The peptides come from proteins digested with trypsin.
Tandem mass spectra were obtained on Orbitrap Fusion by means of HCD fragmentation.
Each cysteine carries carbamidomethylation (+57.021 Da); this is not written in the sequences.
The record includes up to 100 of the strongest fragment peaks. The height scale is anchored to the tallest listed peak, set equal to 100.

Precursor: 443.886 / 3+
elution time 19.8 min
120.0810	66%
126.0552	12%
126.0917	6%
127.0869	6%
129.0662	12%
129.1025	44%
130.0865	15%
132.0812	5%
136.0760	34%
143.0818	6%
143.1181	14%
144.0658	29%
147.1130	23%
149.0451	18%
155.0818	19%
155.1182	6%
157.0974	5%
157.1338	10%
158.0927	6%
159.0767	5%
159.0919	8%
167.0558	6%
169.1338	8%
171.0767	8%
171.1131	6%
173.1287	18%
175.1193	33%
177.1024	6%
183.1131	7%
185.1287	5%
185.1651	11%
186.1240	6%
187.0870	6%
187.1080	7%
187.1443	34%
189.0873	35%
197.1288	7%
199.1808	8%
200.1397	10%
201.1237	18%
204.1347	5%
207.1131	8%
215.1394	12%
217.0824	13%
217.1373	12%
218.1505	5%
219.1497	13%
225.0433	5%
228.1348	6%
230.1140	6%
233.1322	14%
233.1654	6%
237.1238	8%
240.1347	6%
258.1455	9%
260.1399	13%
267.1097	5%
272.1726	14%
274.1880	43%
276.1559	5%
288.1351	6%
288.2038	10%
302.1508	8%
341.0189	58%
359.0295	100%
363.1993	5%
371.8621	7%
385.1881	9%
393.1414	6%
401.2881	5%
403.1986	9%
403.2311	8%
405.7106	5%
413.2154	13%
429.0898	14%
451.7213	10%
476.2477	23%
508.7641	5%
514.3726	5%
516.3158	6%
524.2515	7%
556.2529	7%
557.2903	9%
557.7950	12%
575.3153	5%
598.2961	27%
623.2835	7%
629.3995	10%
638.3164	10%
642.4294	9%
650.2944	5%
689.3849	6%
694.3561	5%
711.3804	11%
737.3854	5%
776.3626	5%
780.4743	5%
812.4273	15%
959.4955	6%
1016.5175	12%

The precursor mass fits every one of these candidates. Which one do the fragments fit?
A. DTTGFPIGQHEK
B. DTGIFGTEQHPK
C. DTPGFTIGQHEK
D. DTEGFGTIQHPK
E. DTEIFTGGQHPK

C, i.e. DTPGFTIGQHEK.

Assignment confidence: almost certain
Interpreted peaks:
- Imm-F, 120.0810
- y1-H2O+, 129.1025
- y1-NH3+, 130.0865
- y1+, 147.1130
- a2+, 189.0873
- y3++, 207.1131
- b2+, 217.0824
- y2-H2O+, 258.1455
- y2+, 276.1559
- int. PGF, 302.1508
- y10+++, 371.8621
- int. TPGF, 403.1986
- y3+, 413.2154
- y9++, 508.7641
- y4-NH3+, 524.2515
- y10++, 557.2903
- y10++ M+1, 557.7950
- y5+, 598.2961
- y6-NH3+, 694.3561
- y6+, 711.3804
- y7+, 812.4273
- y8+, 959.4955
- y9+, 1016.5175